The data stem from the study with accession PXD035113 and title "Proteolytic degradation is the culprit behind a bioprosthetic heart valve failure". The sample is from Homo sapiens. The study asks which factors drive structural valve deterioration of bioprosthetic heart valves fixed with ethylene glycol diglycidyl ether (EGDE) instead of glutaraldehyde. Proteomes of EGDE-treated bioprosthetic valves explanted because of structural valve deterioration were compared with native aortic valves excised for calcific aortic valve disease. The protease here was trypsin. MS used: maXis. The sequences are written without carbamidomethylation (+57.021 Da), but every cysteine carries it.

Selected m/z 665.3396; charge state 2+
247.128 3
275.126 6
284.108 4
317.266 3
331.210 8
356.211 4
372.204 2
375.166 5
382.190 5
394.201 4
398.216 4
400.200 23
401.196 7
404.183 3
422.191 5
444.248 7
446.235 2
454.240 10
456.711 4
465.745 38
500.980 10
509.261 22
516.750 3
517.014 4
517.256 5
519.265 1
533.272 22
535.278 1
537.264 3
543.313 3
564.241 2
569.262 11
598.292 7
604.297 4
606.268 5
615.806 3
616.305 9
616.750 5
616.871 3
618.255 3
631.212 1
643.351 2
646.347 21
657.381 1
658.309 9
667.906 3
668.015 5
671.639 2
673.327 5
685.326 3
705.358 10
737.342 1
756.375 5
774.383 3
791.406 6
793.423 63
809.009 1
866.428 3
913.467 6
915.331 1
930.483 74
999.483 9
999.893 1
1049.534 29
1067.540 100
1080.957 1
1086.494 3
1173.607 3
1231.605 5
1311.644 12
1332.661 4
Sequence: VYHHFISDGVR
Posterior probability: 0.99
Mods: none | Chemical formula: C61H88N18O16 | Monoisotopic mass: 1328.6626 Da | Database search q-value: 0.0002 | Observed mass: 1328.665 Da | Cleavage: one end was not made by the enzyme | Stretches of unproven order: G9-R11
Peaks accounted for: 1067.540 y9, 930.483 y8, 793.423 y7, 465.745 y8++, 1049.534 y9-H2O, 400.200 b3, 533.272 y5, 509.261 a4, 646.347 y6, 999.483 b8, 331.210 y3, 275.126 HH internal, 382.190 b3-H2O, 866.428 b7-H2O, 537.264 b4, 615.806 y10++, 446.235 y4, 372.204 a3, 535.278 HHFI internal